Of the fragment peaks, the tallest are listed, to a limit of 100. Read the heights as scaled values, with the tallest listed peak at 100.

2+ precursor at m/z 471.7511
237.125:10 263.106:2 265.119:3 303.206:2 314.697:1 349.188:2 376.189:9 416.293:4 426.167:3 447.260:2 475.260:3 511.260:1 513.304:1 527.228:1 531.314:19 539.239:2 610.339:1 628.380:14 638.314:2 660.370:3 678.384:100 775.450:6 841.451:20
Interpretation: TYFDLVGK, firm
Formula: C45H67N9O13; Monoisotopic mass: 941.4858 Da; Error: +1.9 ppm; Share of listed intensity explained: 84%; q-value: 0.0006; Order not shown by the fragments: V6-K8
Ion assignments: 678.384 is y6, 841.451 is y7, 531.314 is y5, 237.125 is a2, 376.189 is FDL internal, 416.293 is y4, 426.167 is YFD internal, 265.119 is b2, 475.260 is FDLV internal, 660.370 is y6-H2O, 303.206 is y3, 263.106 is FD internal, 513.304 is y5-H2O

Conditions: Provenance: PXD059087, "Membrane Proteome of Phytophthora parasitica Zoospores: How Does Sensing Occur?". The sample material stems from Phytophthora nicotianae. Sample conditions: material: zoospore flagella membrane fraction; time: zoospore stage; medium: V8 liquid medium, then 2% water agar for 7 days, zoospores released in water; extract: membrane-enriched (Mem-PER), SDS-PAGE gel band in-gel tryptic digest. Protease used: trypsin. MS/MS acquired on timsTOF Pro.